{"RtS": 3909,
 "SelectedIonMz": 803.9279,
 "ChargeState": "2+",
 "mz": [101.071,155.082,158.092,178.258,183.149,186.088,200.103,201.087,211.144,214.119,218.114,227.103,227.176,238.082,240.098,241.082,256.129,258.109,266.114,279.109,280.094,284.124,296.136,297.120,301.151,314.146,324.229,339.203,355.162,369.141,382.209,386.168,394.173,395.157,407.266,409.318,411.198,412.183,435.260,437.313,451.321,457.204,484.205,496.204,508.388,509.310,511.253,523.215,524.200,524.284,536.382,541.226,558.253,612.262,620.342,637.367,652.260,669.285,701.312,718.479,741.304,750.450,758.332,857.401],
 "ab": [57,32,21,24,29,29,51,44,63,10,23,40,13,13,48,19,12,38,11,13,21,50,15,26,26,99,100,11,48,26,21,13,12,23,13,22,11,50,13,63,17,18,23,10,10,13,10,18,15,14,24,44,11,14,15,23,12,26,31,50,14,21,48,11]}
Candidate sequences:
1. NAQPLLLVGPEQEQA: firm
Modifications: none
Formula: C70H115N19O24
Error: +3.1 ppm
Share of listed intensity explained: 57%
Bond coverage: 9 of 14
Organism: Mus musculus
Stretches of unproven order: N1-A2, P10-E13, Q14-A15
Identified fragments: 101.071 is Q immonium, 158.092 is a(2), 186.088 is b(2), 200.103 is y(2)-H2O, 201.087 is y(2)-NH3, 218.114 is y(2), 266.114 is internal GPE-H2O, 284.124 is internal GPE, 296.136 is b(3)-H2O, 297.120 is b(3)-NH3, 314.146 is b(3), 324.229 is internal PLL, 339.203 is internal QPL, 355.162 is internal PEQ, 386.168 is internal QEQ, 394.173 is b(4)-NH3, 411.198 is b(4), 412.183 is internal GPEQ, 437.313 is internal PLLL, 457.204 is y(4)-H2O, 484.205 is internal PEQE, 524.284 is b(5), 536.382 is internal PLLLV, 612.262 is internal PEQEQ, 620.342 is b(6)-NH3, 637.367 is b(6), 701.312 is y(6), 741.304 is y(7)-NH3, 750.450 is b(7), 758.332 is y(7), 857.401 is y(8)

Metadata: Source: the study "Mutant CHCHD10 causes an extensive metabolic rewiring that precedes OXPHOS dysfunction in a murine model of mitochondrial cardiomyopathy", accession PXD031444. Source organism: Mus musculus. Experimental condition: material: heart. Peptides were generated by digestion with trypsin. MS instrument: Orbitrap Fusion Lumos | fragmentation: HCD.